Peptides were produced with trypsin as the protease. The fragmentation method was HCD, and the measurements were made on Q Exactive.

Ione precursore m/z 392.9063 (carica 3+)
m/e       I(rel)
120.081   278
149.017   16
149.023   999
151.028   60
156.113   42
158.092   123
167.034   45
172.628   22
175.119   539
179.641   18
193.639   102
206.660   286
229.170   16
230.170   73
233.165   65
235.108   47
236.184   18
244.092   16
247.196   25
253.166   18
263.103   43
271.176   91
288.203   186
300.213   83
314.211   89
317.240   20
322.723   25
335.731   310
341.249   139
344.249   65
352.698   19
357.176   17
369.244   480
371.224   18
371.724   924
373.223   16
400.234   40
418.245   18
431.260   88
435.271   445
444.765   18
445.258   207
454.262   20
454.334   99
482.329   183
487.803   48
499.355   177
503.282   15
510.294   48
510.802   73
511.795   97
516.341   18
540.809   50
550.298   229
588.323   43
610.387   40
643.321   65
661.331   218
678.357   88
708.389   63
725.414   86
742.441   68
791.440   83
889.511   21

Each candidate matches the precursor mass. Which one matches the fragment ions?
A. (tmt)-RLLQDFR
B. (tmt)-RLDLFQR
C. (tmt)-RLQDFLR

C

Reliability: 95%
Alternative assignments: (tmt)-RIQDFLR (confidence 5%)
Explained peaks (first sequence): 175.119: y1 | 288.203: y2 | 435.271: y3 | 550.298: y4 | 678.357: y5 | 791.440: y6 | 193.639: b1 2+ | 499.355: b2 | 314.211: b3 2+ | 742.441: b4 | 371.724: b4 2+ | 889.511: b5 | 445.258: b5 2+ | 158.092: y1-NH3 | 271.176: y2-NH3 | 418.245: y3-NH3 | 661.331: y5-NH3 | 482.329: b2-NH3 | 610.387: b3-NH3 | 725.414: b4-NH3 | 235.108: int. DF-CO | 244.092: int. QD | 263.103: int. DF | 357.176: int. LQD | 120.081: Imm-F | 230.170: whole tag